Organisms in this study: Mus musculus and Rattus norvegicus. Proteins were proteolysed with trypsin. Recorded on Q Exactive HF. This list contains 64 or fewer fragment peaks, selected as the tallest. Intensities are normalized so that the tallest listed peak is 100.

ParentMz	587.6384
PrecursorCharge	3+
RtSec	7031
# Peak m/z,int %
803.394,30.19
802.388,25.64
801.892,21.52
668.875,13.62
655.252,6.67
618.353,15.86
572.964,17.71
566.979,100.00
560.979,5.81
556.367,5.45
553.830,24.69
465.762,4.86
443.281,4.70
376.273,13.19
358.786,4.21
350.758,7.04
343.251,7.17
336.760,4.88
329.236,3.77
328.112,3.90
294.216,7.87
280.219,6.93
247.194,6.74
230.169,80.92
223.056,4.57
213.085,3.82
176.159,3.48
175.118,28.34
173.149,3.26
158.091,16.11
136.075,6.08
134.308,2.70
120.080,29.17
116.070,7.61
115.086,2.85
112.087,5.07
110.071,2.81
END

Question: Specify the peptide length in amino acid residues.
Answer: It contains 11 residues.

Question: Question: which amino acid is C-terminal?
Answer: Arginine (R)

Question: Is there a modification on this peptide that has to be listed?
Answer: Yes. Present: a TMT 6/10/11-plex tag on the N-terminus, a TMT 6/10/11-plex tag on K1 and methylthio (MMTS) blocking on C9.

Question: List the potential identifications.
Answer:
  [TMT6plex]-K[TMT6plex]IGSFDETC[Methylthio]TR: 99%

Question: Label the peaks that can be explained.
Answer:
y1: 175.12
y3^2+: 213.09
y5: 655.25
b1^2+: 294.22
b2^2+: 350.76
b6^2+: 553.83
b7^2+: 618.35
b8^2+: 668.88
y1-NH3: 158.09
immonium R-NH3: 112.09
immonium F: 120.08
whole tag: 230.17

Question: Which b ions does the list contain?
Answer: b1, b2, b6, b7 and b8.